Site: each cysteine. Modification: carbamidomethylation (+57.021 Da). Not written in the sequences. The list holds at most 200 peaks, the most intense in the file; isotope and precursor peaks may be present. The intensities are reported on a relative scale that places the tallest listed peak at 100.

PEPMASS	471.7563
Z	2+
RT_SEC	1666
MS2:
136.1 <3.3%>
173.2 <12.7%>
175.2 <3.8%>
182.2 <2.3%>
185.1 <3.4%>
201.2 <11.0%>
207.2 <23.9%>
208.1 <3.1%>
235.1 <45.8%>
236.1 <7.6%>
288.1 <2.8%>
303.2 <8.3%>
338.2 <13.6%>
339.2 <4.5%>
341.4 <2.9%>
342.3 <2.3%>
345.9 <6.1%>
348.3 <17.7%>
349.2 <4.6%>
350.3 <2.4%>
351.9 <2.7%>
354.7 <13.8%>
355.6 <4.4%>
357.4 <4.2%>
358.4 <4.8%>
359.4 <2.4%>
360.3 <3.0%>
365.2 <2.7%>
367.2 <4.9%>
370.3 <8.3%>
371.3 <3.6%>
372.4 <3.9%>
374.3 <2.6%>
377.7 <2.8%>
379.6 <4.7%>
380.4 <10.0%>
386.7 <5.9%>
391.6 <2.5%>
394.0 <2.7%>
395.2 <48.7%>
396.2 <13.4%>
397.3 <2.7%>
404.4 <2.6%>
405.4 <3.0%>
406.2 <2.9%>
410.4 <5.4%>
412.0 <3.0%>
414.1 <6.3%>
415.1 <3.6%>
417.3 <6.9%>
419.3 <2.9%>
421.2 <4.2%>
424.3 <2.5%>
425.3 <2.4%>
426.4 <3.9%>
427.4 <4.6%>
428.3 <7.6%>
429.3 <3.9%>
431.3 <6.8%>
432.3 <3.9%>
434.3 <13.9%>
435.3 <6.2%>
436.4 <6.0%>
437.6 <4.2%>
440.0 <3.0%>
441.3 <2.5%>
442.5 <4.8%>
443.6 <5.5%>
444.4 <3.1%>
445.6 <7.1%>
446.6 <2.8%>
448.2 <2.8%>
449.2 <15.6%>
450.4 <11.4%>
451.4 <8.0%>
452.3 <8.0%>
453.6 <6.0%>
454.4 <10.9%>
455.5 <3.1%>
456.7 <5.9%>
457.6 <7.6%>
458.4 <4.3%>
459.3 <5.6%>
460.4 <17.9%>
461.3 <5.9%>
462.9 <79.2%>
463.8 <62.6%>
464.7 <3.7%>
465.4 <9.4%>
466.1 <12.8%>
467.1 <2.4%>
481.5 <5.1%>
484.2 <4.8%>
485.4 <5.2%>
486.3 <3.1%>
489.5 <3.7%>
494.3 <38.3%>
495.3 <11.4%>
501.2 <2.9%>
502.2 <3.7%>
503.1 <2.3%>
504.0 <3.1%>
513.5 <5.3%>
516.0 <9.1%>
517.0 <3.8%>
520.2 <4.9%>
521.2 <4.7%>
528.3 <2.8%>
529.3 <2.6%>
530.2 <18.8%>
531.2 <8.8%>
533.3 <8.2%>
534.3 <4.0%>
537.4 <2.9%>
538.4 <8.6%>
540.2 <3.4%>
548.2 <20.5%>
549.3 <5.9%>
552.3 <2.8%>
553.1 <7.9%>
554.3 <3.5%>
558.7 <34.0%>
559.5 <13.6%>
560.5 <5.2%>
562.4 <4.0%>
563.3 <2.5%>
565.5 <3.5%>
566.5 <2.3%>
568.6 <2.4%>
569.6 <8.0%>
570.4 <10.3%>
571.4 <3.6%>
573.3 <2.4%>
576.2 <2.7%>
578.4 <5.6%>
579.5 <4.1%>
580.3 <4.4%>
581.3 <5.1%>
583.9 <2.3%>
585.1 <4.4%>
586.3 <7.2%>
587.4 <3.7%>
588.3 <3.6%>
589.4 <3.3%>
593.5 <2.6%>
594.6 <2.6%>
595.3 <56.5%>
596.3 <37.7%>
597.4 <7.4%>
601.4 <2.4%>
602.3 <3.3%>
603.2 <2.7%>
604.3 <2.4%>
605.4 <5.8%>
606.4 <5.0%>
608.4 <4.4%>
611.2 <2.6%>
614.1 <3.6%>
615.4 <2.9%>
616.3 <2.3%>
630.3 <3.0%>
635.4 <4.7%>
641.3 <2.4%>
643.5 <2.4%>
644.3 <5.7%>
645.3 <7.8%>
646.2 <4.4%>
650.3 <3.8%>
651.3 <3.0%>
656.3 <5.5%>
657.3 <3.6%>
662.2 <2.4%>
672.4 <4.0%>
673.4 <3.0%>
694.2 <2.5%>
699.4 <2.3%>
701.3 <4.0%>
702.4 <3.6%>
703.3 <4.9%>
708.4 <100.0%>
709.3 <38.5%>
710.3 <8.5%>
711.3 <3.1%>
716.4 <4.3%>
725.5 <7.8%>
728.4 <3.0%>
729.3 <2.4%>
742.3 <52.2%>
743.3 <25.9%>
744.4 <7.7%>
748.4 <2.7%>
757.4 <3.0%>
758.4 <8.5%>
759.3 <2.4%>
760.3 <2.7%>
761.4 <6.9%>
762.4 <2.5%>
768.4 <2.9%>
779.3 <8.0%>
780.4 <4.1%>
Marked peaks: b_2+ (185.1); y_2+ (338.2); b_3+ (348.3); y_3+ (395.2); y_3+ isotope (396.2); p-H2O++ (462.9); b_5-H2O+ (530.2); b_5-H2O+ isotope (531.2); b_5+ (548.2); b_5+ isotope (549.3); y_5+ (595.3); y_6+ (758.4); y_6+ isotope (759.3); b_7+ (768.4)
Candidates:
* AIYLSGYR (prob. 0.45)
* ALYLSGYR (prob. 0.45)

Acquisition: The sample under study is from Homo sapiens. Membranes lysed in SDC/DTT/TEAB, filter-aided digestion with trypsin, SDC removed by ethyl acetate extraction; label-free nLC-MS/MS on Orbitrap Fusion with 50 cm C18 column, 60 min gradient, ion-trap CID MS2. Recorded for this sample: material: epiretinal membrane; clinical group: idiopathic epiretinal membrane. Enzyme used for proteolysis: trypsin. Run on Orbitrap Fusion, fragmented with CID. Fragment masses are of low resolution, good to about 0.5 m/z.